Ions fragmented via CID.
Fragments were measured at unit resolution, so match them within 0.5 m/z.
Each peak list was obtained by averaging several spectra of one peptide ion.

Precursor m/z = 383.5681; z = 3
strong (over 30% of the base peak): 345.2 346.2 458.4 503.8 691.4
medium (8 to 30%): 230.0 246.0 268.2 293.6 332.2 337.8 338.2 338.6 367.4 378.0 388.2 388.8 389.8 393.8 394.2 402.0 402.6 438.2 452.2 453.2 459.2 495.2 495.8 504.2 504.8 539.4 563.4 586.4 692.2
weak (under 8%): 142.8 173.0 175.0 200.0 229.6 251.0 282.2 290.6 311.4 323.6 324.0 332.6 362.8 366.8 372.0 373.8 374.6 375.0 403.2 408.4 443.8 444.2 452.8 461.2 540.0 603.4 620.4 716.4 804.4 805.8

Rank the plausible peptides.
AALHVAQIVAR [almost certain, 99%]

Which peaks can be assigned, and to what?
175.0 y1 | 246.0 y2 | 282.2 b6^2 | 293.6 y5^2 | 345.2 y3 | 393.8 b8-H2O^2 | 402.6 b8^2 | 452.2 b9^2 | 458.4 y4 | 459.2 y4 M+1 | 503.8 y9^2 | 539.4 y10^2 | 563.4 b6 | 586.4 y5 | 691.4 b7 | 804.4 b8

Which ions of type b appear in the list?
b6, b7, b8 and b9.

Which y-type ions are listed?
y1, y2, y3, y4, y5, y9 and y10.